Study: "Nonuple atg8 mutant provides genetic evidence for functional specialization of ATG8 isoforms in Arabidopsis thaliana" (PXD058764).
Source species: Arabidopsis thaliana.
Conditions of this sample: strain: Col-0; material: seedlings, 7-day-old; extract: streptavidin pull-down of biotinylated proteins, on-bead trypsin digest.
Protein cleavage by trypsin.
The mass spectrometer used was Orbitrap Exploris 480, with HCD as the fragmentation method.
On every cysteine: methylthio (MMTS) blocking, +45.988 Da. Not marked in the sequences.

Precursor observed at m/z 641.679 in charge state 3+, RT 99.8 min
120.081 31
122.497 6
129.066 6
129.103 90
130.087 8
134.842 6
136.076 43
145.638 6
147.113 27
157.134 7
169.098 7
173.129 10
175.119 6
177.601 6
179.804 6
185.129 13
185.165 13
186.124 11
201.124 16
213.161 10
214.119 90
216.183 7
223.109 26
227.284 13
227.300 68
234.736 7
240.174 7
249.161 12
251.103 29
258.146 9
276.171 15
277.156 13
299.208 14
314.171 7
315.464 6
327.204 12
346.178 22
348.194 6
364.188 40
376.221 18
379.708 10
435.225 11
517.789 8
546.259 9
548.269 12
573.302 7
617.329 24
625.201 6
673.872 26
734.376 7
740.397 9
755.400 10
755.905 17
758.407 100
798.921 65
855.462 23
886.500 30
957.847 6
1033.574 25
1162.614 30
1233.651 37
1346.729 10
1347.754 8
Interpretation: GGVLSYLAEFKPLGDTQK - confident, 99%
Molecular formula: C88H139N21O27; Calculated monoisotopic mass: 1922.0149 Da; Matched intensity: 84%; Precursor neutral mass: 1922.015 Da; Residues the ladder does not order: G1-V3, P12-L13, G14-D15, T16-Q17
Annotated peaks: 120.081 (immonium F) | 129.103 (y(1)-H2O) | 130.087 (y(1)-NH3) | 136.076 (immonium Y) | 147.113 (y(1)) | 157.134 (int LA-CO) | 173.129 (int LS-CO) | 185.129 (int LA) | 185.165 (int VL-CO) | 186.124 (a(3)) | 201.124 (int LS) | 213.161 (int VL) | 214.119 (b(3)) | 223.109 (int SY-CO) | 249.161 (int YL-CO) | 251.103 (int SY) | 258.146 (y(2)-NH3) | 276.171 (int FK) | 277.156 (int YL) | 299.208 (a(4)) | 314.171 (int LAE) | 327.204 (b(4)) | 346.178 (int LSY-H2O) | 348.194 (int YLA) | 364.188 (int LSY) | 376.221 (y(3)) | 379.708 (y(7)^2+) | 435.225 (int SYLA) | 548.269 (y(5)) | 573.302 (y(10)-NH3^2+) | 617.329 (y(11)^2+) | 673.872 (y(12)^2+) | 740.397 (y(7)-H2O) | 755.400 (y(13)^2+) | 755.905 (y(13)^2+ iso1) | 758.407 (y(7)) | 798.921 (y(14)^2+) | 855.462 (y(15)^2+) | 886.500 (y(8)) | 1033.574 (y(9)) | 1162.614 (y(10)) | 1233.651 (y(11)) | 1346.729 (y(12))